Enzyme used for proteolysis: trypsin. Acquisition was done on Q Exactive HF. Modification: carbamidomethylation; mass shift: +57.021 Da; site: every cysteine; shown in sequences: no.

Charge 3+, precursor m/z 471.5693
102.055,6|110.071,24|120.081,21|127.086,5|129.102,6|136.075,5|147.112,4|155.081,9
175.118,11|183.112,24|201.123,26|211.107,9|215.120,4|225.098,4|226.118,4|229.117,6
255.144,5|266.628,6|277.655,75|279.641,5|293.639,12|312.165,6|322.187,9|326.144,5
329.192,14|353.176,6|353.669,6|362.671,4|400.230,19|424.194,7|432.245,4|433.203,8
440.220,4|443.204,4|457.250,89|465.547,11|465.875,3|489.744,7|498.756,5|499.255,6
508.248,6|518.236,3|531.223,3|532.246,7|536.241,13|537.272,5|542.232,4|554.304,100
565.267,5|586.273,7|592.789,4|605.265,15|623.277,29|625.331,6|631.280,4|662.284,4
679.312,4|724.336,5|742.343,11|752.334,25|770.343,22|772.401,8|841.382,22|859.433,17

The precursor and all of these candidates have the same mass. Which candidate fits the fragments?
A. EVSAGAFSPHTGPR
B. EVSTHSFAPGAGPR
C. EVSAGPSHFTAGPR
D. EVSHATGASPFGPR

Answer: B
A count of matched b and y ions gives 4 for A, 12 for B, 5 for C and 4 for D.

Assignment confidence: very high
Peak labels: [(554.304, "y6"), (457.250, "y5"), (277.655, "y6++"), (623.277, "b6-H2O"), (201.123, "a2"), (110.071, "imm(H)"), (841.382, "b8-H2O"), (770.343, "b7-H2O"), (120.081, "imm(F)"), (400.230, "y4"), (859.433, "y9"), (329.192, "y3"), (536.241, "b5-H2O"), (175.118, "y1"), (211.107, "b2-H2O"), (155.081, "int(PG)"), (772.401, "y8"), (489.744, "y10-H2O++"), (102.055, "a1"), (625.331, "y7"), (312.165, "y3-NH3"), (499.255, "y10++ iso1"), (229.117, "b2"), (498.756, "y10++"), (326.144, "int(STH)"), (537.272, "y6-NH3"), (255.144, "y2-NH3"), (127.086, "int(PG-CO)"), (225.098, "int(HS)"), (592.789, "y12++"), (440.220, "y5-NH3"), (226.118, "int(APG)"), (443.204, "int(HSFA)")]